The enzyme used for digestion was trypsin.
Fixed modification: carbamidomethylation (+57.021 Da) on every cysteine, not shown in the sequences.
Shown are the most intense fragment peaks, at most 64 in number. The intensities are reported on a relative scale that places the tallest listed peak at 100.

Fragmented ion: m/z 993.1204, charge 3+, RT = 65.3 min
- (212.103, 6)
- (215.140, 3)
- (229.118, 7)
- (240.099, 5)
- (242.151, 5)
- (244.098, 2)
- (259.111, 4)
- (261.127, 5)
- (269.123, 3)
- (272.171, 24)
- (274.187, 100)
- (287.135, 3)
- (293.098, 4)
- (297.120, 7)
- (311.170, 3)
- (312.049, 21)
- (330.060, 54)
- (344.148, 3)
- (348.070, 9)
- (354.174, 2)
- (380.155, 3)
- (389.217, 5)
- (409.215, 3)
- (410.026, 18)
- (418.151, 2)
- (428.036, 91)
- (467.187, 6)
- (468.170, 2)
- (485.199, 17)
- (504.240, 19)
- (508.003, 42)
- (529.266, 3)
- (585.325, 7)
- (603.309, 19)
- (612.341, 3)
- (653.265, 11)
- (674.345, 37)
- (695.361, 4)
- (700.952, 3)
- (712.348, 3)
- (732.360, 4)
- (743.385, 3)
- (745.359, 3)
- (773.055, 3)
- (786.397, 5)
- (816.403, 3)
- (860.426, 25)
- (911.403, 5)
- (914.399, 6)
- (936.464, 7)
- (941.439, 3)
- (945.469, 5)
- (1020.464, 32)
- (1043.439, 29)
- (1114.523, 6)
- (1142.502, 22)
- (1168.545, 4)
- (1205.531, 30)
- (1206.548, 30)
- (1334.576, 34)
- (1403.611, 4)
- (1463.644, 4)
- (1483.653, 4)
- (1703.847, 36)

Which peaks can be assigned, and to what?
ion	m/z
y2	274.187
y6	674.345
y11	1334.576
y8	1020.464
y10	1205.531
b9	1043.439
y7	860.426
b10	1142.502
y4	504.240
y5	603.309
b5	485.199
b6-H2O	653.265
internal EV	229.118
b8	914.399
b5-H2O	467.187
internal LM[Oxidation]	261.127
y3	389.217
internal IQ	242.151
internal GTQ-H2O	269.123
internal GTQ	287.135
b4-H2O	380.155
internal DEV	344.148
b5-NH3	468.170
internal CWA	418.151

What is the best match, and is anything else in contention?
[Gln->pyro-Glu]-QGTQSWKDEVLM[Oxidation]IQEGQCWAVDDVR 0.98